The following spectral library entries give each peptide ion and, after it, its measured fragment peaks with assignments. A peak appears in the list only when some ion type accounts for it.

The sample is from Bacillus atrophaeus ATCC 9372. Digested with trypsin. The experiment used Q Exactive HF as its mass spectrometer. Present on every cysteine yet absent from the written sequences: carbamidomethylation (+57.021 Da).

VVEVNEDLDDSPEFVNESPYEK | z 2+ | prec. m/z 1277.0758
199.144;499 [b2+]
229.117;199 [int VE]
244.092;102 [int NE]
258.143;84 [y2-H2O+]
325.150;136 [int EVN-H2O]
328.186;723 [b3+]
343.160;150 [int EVN]
359.115;172 [int NED]
390.165;129 [int PYE]
399.256;101 [a4+]
427.254;82 [b4+]
439.211;92 [y3+]
442.229;89 [int VEVN]
536.270;932 [y4+]
605.293;136 [y5-H2O+]
606.289;96 [y5-NH3+]
623.303;660 [y5+]
653.312;166 [b6-NH3+]
670.335;166 [b6+]
752.336;183 [y6+]
785.360;158 [b7+]
866.384;1000 [y7+]
965.447;318 [y8+]
1112.515;295 [y9+]
1338.625;749 [y11+]
1425.662;405 [y12+]
1540.676;200 [y13+]
1637.698;103 [y14-H2O+]
1655.684;301 [y14+]
Chance of being right: 99%

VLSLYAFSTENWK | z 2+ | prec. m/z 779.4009
120.081;986 [imm. F]
129.102;1000 [y1-H2O+]
136.075;623 [imm. Y]
147.112;465 [y1+]
159.091;259 [imm. W]
185.164;944 [a2+]
213.159;764 [b2+]
282.180;609 [b3-H2O+]
300.191;444 [b3+]
447.231;281 [y3+]
677.317;244 [y5+]
764.362;398 [y6+]
911.422;755 [y7+]
982.463;834 [y8+]
1145.523;660 [y9+]
1345.650;410 [y11+]
Chance of being right: 99%

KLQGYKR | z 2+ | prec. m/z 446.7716
84.081;1000 [imm. K-NH3]
86.097;82 [imm. L/I]
101.108;126 [a1+]
175.119;289 [y1+]
224.175;82 [b2-H2O+]
225.158;77 [b2-NH3+]
242.186;121 [b2+]
317.671;81 [y5-NH3++]
382.723;60 [y6++]
438.257;319 [precursor-NH3++]
523.298;277 [y4+]
634.330;102 [y5-NH3+]
651.357;631 [y5+]
764.440;290 [y6+]
Chance of being right: 98%

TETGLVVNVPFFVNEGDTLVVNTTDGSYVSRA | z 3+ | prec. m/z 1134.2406
245.127;83 [int PF]
246.156;73 [y2+]
272.160;64 [int TGL]
313.187;76 [int VVN]
333.188;342 [y3+]
371.230;54 [int TGLV]
392.196;117 [int PFF]
432.256;174 [y4+]
474.257;66 [a5+]
484.239;172 [b5-H2O+]
491.262;100 [int VPFF]
502.252;136 [b5+]
583.309;221 [b6-H2O+]
595.322;176 [y5+]
601.318;181 [b6+]
605.308;69 [int PFFVN]
682.371;159 [b7-H2O+]
700.391;118 [b7+]
734.355;133 [int PFFVNE]
739.374;488 [y7+]
796.422;108 [b8-H2O+]
797.413;146 [b8-NH3+]
814.433;180 [b8+]
854.398;247 [y8+]
895.491;172 [b9-H2O+]
896.478;177 [b9-NH3+]
913.499;594 [b9+]
955.447;287 [y9+]
1056.497;331 [y10+]
1152.536;126 [y11-H2O+]
1153.518;181 [y11-NH3+]
1170.536;775 [y11+]
1244.600;59 [y23++]
1251.596;116 [y12-H2O+]
1252.589;166 [y12-NH3+]
1269.607;1000 [y12+]
1351.638;88 [y13-NH3+]
1368.676;547 [y13+]
1481.754;130 [y14+]
1754.839;111 [y17+]
Chance of being right: 99%